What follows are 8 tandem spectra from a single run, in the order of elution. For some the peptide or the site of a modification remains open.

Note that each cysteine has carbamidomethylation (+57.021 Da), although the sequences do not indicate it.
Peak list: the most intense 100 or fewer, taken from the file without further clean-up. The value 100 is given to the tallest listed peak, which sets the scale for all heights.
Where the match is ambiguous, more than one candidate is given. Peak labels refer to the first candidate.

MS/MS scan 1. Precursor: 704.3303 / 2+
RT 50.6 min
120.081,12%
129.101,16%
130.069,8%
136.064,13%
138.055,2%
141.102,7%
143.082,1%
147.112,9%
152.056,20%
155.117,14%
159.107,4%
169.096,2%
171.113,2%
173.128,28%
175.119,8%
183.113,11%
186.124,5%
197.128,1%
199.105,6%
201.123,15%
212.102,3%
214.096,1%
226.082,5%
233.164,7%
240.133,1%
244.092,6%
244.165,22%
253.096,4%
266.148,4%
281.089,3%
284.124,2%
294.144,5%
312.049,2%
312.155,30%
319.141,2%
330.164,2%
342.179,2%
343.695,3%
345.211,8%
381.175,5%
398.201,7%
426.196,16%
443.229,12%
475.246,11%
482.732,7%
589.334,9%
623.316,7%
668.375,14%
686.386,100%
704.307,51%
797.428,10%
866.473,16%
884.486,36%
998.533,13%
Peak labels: y1 +K at 147.11, y2 +P at 244.17, y3 +T at 345.21, y5 +PF at 589.33, y6 +P at 686.39, y6^2+ at 343.70, y8 +PT at 884.49, y9 +N at 998.53, b2 +S(ph)L at 281.09, y1-H2O at 129.10, y6-H2O at 668.38, y8-H2O at 866.47, b2-H3PO4 at 183.11, b3-H3PO4 at 312.16, b4-H3PO4 at 426.20, a2 at 253.10, PT-CO internal at 171.11, PT internal at 199.11, NP internal at 212.10, EN-H2O internal at 226.08, EN internal at 244.09, PPF internal at 342.18, TPPF internal at 443.23, Imm-F at 120.08
Putative IDs: {"S(ph)LENPTPPFTPK": "confident"}
Modifications: phosphorylation on S1 | Share of listed intensity explained: 58% | Cleavages seen: 8 of 11 | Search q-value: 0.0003 | From protein: Rho guanine nucleotide exchange factor 11 (ARHGEF11, O15085) | Protein's organism: Homo sapiens | Precursor neutral mass: 1406.646 Da

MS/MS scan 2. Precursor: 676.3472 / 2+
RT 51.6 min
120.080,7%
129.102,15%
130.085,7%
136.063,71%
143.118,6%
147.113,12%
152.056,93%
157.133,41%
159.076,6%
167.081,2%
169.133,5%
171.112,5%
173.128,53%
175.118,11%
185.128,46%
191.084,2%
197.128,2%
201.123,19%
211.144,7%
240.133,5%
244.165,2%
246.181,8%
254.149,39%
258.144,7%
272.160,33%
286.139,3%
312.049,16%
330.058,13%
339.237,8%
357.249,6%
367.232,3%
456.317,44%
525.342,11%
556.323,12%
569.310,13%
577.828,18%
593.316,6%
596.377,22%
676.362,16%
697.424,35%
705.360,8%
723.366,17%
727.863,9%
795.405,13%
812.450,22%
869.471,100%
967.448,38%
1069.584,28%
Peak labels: y1 +K at 147.11, y2 +V at 246.18, y4 +PL at 456.32, y7 +TAS(ph) at 795.41, y9 +GD at 967.45, b2 +LA at 185.13, b3 +S at 272.16, y1-H2O at 129.10, y1-NH3 at 130.09, y5-H3PO4 at 525.34, y6-H3PO4 at 596.38, y7-H3PO4 at 697.42, y8-H3PO4 at 812.45, y9-H3PO4 at 869.47, y11-H3PO4 at 1069.58, b3-H2O at 254.15, b4-H2O at 367.23, a2 at 157.13, a3 at 244.17, LG-CO internal at 143.12, AS internal at 159.08, LG internal at 171.11, SL-CO internal at 173.13, SL internal at 201.12, PL internal at 211.14, SLG-H2O internal at 240.13, SLG internal at 258.14, LGD internal at 286.14
Putative IDs: {"LASLGDTAS(ph)PLVK": "confident"}
Modifications: phosphorylation on S9 | Share of listed intensity explained: 65% | Cleavages seen: 7 of 12 | From protein: Rho GTPase-activating protein 11A (ARHGAP11A, Q6P4F7) | Protein's organism: Homo sapiens | Precursor neutral mass: 1350.680 Da

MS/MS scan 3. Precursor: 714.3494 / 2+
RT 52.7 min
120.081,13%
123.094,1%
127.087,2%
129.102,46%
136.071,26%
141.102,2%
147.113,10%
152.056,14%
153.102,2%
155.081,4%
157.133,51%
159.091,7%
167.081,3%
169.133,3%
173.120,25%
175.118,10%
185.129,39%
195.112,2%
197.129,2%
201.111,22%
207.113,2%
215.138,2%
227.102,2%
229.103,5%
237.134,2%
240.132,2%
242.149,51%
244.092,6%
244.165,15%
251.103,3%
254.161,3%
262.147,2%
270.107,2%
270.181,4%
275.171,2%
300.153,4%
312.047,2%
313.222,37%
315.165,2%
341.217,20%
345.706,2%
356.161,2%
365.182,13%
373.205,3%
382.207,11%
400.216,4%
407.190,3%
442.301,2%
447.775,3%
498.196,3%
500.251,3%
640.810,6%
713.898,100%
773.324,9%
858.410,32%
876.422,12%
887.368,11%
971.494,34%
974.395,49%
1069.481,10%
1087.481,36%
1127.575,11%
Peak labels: y1 +K at 147.11, y2 +P at 244.17, y4 +SS(ph) at 498.20, y6 +FQ at 773.32, y7 +N at 887.37, y8 +S at 974.40, y9 +I at 1087.48, b2 +AL at 185.13, b3 +G at 242.15, b4 +V at 341.22, y1-H2O at 129.10, y4-H3PO4 at 400.22, y8-H3PO4 at 876.42, a2 at 157.13, a4 at 313.22, LGV internal at 270.18, ISN internal at 315.17, Imm-F at 120.08
Putative IDs: {"ALGVISNFQSS(ph)PK": "likely", "ALGVISNFQS(ph)SPK": "unlikely"}
These differ only in where the modification sits.
From protein: Transmembrane and coiled-coil domains protein 1 (TMCC1, O94876) | Protein's organism: Homo sapiens | Precursor neutral mass: 1426.684 Da

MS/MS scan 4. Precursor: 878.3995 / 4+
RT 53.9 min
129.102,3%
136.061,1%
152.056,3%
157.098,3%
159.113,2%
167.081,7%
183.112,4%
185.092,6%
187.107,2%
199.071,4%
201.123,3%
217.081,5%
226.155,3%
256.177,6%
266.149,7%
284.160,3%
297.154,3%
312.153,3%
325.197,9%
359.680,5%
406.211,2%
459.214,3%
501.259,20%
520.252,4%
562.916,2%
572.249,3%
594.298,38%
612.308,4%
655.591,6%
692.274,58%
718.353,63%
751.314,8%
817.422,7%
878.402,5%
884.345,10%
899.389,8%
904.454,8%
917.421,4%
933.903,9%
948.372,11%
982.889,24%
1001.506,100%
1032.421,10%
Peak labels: y4 at 406.21, y5 +N at 520.25, y7 +PT at 718.35, y7^2+ at 359.68, y8 +V at 817.42, y9 +S at 904.45, y10 +P at 1001.51, y10^2+ at 501.26, b2 +RV at 256.18, b6 at 692.27, b8 +PK at 917.42, b8^2+ at 459.21, b16^2+ at 884.35, b17^2+ +Q at 948.37, y1-H2O at 129.10, y2-NH3 at 201.12, b3-H3PO4 at 325.20, b6-H3PO4 at 594.30, b14-H3PO4^2+ at 751.31, b17-H3PO4^2+ at 899.39, b18-H2O^2+ at 982.89, b19-H2O^2+ at 1032.42, p^4+ at 878.40, PS-CO internal at 157.10, SV-CO internal at 159.11, PS-H2O internal at 167.08, PS internal at 185.09, SV internal at 187.11, SE-H2O internal at 199.07, SE internal at 217.08, PK internal at 226.16, VPS-H2O internal at 266.15, VPS internal at 284.16, PAQ internal at 297.15, PTNGMA internal at 572.25
Putative IDs: {"RVS(ph)GPDPKPGSNCS(ph)PAQSVLSEVPSVPTNGMAK": "likely", "RVS(ph)GPDPKPGS(ph)NCSPAQSVLSEVPSVPTNGMAK": "unlikely"}
These differ only in where the modification sits.
From protein: Ubiquitin-like modifier-activating enzyme 1 (UBA1, P22314) | Protein's organism: Homo sapiens | Precursor neutral mass: 3509.569 Da

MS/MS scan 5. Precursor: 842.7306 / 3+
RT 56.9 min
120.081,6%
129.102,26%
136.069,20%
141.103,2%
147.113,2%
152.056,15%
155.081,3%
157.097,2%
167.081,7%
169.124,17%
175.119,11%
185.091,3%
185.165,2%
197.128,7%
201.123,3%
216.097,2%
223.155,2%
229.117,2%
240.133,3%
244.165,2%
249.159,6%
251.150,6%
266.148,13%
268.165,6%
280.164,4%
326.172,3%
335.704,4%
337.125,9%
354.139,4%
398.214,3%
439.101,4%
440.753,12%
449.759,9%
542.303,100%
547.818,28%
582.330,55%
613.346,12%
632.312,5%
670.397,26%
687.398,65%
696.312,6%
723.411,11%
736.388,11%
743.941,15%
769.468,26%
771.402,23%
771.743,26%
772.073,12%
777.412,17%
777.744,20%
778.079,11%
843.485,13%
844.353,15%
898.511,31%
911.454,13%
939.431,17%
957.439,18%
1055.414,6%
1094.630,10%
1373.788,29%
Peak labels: y1 +R at 175.12, y5 at 542.30, y6 +K at 670.40, y6^2+ at 335.70, y7 +V at 769.47, y8 +E at 898.51, y8^2+ at 449.76, y10 +PV at 1094.63, y10^2+ at 547.82, y13^2+ +PLS(ph) at 736.39, b9 at 1055.41, y8-H2O^2+ at 440.75, y11-H3PO4^2+ at 582.33, y13-H3PO4 at 1373.79, y13-H3PO4^2+ at 687.40, y14-H3PO4^2+ at 743.94, b8-H3PO4 at 844.35, b9-H3PO4 at 957.44, PG internal at 155.08, PV internal at 197.13, VE-CO internal at 201.12, SQ internal at 216.10, HI-CO internal at 223.16, VE internal at 229.12, HI internal at 251.15, PVE internal at 326.17, Imm-F at 120.08
Putative IDs: {"S(ph)SSQSTFHIPLS(ph)PVEVKPGNVR": "unlikely", "SS(ph)SQSTFHIPLS(ph)PVEVKPGNVR": "unlikely", "SSS(ph)QSTFHIPLS(ph)PVEVKPGNVR": "unlikely", "SSSQS(ph)TFHIPLS(ph)PVEVKPGNVR": "unlikely"}
These differ only in where the modification sits.
From protein: Rho guanine nucleotide exchange factor 11 (ARHGEF11, O15085) | Protein's organism: Homo sapiens | Precursor neutral mass: 2525.170 Da

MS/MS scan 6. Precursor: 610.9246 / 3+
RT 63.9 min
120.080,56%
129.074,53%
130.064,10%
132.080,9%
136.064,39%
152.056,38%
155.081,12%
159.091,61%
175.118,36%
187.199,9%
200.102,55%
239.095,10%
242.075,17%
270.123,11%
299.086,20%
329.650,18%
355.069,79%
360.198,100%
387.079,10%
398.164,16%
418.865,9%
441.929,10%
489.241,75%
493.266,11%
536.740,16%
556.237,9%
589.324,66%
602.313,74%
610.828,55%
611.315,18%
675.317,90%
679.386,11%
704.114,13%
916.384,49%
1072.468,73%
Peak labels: y1 +R at 175.12, y3 +GQ at 360.20, y4 +E at 489.24, y5 +W at 675.32, b3 +GAA at 200.10, y5-NH3^2+ at 329.65, y8-H3PO4 at 916.38, y10-H3PO4 at 1072.47, y10-H3PO4^2+ at 536.74, Imm-F at 120.08, Imm-W at 159.09
Putative IDs: {"GAAQWFGVS(ph)GDWEGQR": "probable"}
Modifications: phosphorylation on S9 | Share of listed intensity explained: 51% | Cleavages seen: 5 of 15 | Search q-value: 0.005 | From protein: Inactive rhomboid protein 2 (RHBDF2, Q6PJF5) | Protein's organism: Homo sapiens | Precursor neutral mass: 1829.752 Da

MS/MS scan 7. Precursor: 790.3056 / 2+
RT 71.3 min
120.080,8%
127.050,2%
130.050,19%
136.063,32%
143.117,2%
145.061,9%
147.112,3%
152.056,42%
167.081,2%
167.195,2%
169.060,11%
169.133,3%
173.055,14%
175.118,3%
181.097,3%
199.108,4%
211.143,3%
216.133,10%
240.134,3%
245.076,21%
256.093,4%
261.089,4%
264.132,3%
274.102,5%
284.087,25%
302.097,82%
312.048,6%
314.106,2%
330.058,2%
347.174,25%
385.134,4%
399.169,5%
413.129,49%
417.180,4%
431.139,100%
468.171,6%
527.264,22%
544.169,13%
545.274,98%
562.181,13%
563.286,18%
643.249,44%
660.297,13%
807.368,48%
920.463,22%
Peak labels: y1 +K at 147.11, y2 +S(ph) at 314.11, y5 +PTM at 643.25, b1 +(ac)-S at 130.05, b3 +GD at 302.10, b4 +E at 431.14, b5 +M at 562.18, y2-H3PO4 at 216.13, y3-H3PO4 at 347.17, y5-H3PO4 at 545.27, y6-H3PO4 at 660.30, y7-H3PO4 at 807.37, b2-H2O at 169.06, b3-H2O at 284.09, b4-H2O at 413.13, b5-H2O at 544.17, a3 at 274.10, GD-CO internal at 145.06, GD internal at 173.06, PT-H2O internal at 181.10, PT internal at 199.11, DE internal at 245.08, EM internal at 261.09, Imm-F at 120.08
Putative IDs: {"(ac)-SGDEMIFDPTMS(ph)K": "confident"}
Modifications: acetylation on the N-terminus and phosphorylation on S12 | Share of listed intensity explained: 77% | Cleavages seen: 7 of 12 | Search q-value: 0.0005 | From protein: Eukaryotic translation initiation factor 2 subunit 2 (EIF2S2, P20042) | Protein's organism: Homo sapiens | Precursor neutral mass: 1578.597 Da

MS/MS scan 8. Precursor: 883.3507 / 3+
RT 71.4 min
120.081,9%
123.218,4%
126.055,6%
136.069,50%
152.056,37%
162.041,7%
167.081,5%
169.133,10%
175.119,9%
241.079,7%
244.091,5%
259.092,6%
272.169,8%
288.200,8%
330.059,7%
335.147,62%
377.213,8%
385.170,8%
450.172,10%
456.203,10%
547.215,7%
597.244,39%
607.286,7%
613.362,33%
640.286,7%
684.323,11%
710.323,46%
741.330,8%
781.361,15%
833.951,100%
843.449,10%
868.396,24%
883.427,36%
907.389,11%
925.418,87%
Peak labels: y1 +R at 175.12, y2 +C at 335.15, y3 +D at 450.17, y4 +F at 597.24, y5 +L at 710.32, y6 +A at 781.36, y7 +S at 868.40, y8 +G at 925.42, b8 at 907.39, y11-NH3^2+ at 640.29, EE-H2O internal at 241.08, EE internal at 259.09, Imm-F at 120.08
Putative IDs: {"LMDETTSESDY(ph)EEIGSALFDCR": "unlikely", "LMDETTS(ph)ESDYEEIGSALFDCR": "unlikely", "LMDETTSES(ph)DYEEIGSALFDCR": "unlikely", "LMDET(ph)TSESDYEEIGSALFDCR": "unlikely"}
These differ only in where the modification sits.
Precursor neutral mass: 2647.030 Da

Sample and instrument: Sample from Homo sapiens. The sample: material: cancer cell line. The sample was digested using trypsin. Instrument = Q Exactive Plus.